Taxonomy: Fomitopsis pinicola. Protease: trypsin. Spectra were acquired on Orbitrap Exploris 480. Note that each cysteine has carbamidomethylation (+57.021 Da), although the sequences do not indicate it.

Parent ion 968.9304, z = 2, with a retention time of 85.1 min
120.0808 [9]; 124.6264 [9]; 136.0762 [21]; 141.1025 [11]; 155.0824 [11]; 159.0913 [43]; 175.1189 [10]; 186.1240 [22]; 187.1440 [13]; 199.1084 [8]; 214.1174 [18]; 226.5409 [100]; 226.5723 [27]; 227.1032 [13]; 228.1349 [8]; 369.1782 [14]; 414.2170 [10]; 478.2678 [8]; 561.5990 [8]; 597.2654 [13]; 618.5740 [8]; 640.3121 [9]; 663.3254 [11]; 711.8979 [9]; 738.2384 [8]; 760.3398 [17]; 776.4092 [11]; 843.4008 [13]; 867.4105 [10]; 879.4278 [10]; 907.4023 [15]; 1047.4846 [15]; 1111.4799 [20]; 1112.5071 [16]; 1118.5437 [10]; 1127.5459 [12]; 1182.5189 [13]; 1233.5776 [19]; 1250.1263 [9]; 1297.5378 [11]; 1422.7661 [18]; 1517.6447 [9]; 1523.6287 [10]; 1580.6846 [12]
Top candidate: LGWGPEDAGFFYSSM(ox)TR [0.99]
Formula: C88H121N21O27S; Theoretical neutral mass: 1935.8461 Da; Matched intensity: 36%; Source protein: FAD/NAD-binding domain-containing protein (FOMPIDRAFT_161661, S8FBB3); Protein positions: 477-493; Precursor neutral mass: 1935.846 Da; Stretches of unproven order: L1-W3, P5-E6, G9-F10, S13-T16
Fragment annotation:
| m/z | ion |
|---|---|
| 175.1189 | y1 |
| 597.2654 | y5 |
| 760.3398 | y6 |
| 907.4023 | y7 |
| 1111.4799 | y9 |
| 1182.5189 | y10 |
| 1297.5378 | y11 |
| 1523.6287 | y13 |
| 1580.6846 | y14 |
| 414.2170 | b4 |
| 640.3121 | b6 |
| 843.4008 | y7-CH4SO |
| 1047.4846 | y9-CH4SO |
| 120.0808 | immonium F |
| 136.0762 | immonium Y |
| 159.0913 | immonium W |